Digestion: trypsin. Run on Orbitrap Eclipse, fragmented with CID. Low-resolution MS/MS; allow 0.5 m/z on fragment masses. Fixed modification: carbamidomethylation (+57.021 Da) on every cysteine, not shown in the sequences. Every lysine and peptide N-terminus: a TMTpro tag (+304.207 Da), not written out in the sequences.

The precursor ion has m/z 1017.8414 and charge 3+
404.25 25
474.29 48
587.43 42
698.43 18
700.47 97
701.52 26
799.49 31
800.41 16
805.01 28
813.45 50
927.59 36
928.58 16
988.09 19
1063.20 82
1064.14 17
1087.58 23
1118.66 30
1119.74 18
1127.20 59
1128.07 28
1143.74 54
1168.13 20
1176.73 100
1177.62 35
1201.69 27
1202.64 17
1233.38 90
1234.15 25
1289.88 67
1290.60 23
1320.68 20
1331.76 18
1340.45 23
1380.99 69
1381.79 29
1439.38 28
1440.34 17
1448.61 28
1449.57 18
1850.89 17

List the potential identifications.
VFFDPCSYQCLENCGAVLLTVVR
Conf.: 0.99

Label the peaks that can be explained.
1176.73 -> b17^2+; 700.47 -> y6; 1233.38 -> b18^2+; 1063.20 -> b14^2+; 1380.99 -> b21-18^2+; 1289.88 -> b19^2+; 1127.20 -> b16^2+; 813.45 -> b4; 474.29 -> y4; 587.43 -> y5; 927.59 -> y9; 799.49 -> y7; 1448.61 -> b9; 805.01 -> b10^2+; 1439.38 -> b22^2+; 1201.69 -> y11; 701.52 -> y6 13C; 404.25 -> b1; 1340.45 -> b20^2+; 1087.58 -> y10; 1320.68 -> b8; 1449.57 -> b9 13C; 698.43 -> b3; 1202.64 -> y11 13C; 1850.89 -> b12; 800.41 -> y7 13C; 928.58 -> y9 13C

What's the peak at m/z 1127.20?
mz=1127.20; ion=b16^2+; description=the first 16 residues (VFFDPCSYQCLENCGA), charge 2+

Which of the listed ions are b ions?
b1, b3, b4, b8, b9, b10, b12, b14, b16, b17, b18, b19, b20 and b22.

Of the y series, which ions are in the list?
y4, y5, y6, y7, y9, y10 and y11.

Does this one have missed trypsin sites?
Zero.